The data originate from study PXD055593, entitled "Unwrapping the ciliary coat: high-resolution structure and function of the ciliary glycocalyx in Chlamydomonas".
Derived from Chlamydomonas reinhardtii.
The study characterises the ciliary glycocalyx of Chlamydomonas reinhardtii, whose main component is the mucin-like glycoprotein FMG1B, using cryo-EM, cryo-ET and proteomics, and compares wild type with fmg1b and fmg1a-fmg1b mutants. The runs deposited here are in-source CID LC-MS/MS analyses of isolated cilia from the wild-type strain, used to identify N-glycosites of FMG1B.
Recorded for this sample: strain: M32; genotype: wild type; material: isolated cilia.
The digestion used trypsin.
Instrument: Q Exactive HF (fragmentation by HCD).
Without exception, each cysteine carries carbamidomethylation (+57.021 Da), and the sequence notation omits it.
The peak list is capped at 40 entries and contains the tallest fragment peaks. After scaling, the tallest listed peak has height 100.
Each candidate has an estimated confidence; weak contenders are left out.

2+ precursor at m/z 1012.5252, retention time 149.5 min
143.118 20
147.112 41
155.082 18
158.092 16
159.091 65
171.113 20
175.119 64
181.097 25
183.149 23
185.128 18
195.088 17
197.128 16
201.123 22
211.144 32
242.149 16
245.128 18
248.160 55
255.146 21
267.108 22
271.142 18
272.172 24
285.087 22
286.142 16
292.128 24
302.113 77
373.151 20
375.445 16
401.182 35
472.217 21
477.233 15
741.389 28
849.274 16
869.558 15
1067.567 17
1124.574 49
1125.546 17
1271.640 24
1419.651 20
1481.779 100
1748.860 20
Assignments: 175.12 (y(1) +R); 1067.57 (y(10)); 1124.57 (y(11) +G); 1271.64 (y(12) +F); 1481.78 (y(14) +PL); 741.39 (y(14)++); 302.11 (b(2) +WD); 401.18 (b(3) +V); 472.22 (b(4) +A); 158.09 (y(1)-NH3); 143.12 (internal-VA-CO); 171.11 (internal-VA); 183.15 (internal-PL-CO); 185.13 (internal-AI); 195.09 (internal-GH); 211.14 (internal-PL); 242.15 (internal-VAA); 271.14 (internal-AQA); 159.09 (W immonium)
ID: WDVAAPLFGHTAQAAAIER
Certainty: high
Precursor error: +4.1 ppm
Share of listed intensity explained: 59%
Cleavages seen: 8 of 18
Observed mass: 2023.036 Da
Specificity: one end was not made by the enzyme